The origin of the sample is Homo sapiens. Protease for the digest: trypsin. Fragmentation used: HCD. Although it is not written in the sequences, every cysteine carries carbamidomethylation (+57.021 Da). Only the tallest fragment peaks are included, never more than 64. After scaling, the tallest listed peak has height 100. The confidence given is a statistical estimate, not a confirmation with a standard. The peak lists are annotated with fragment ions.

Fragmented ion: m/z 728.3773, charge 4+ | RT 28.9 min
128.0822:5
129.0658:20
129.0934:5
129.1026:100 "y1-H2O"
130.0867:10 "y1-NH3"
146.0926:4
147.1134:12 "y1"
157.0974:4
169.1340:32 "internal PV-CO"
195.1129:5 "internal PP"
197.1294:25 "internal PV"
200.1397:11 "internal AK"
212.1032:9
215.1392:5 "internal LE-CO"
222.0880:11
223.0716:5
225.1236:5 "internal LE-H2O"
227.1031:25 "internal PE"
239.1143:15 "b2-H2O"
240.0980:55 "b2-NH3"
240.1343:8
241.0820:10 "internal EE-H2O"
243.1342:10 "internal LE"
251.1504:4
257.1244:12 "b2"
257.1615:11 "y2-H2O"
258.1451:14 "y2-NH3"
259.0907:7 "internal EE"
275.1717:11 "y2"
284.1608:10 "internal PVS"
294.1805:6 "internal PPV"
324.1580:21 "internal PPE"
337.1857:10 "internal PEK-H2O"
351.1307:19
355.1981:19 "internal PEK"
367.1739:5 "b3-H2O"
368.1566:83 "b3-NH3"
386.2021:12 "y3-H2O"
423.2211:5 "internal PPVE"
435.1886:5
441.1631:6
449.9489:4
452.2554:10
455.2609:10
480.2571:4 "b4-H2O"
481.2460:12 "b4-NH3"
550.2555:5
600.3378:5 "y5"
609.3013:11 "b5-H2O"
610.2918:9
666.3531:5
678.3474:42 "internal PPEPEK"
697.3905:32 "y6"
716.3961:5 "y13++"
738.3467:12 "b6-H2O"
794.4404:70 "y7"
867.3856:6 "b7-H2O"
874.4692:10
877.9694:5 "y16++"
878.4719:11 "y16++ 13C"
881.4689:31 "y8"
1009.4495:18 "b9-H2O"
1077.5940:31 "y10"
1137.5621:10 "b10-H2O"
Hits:
1. QQQLEEEAAKPPEPEKPVSPPPVEQK with an M+1 precursor, highly likely, 90%
Modified residues: none; Cleavages seen: 10 of 25; Protein match: Nuclear receptor corepressor 1 (NCOR1, O75376); Protein's organism: Homo sapiens; Order taken from the database: Q3-K10, P11-E13, P14-K16, P17-V18, P22-E24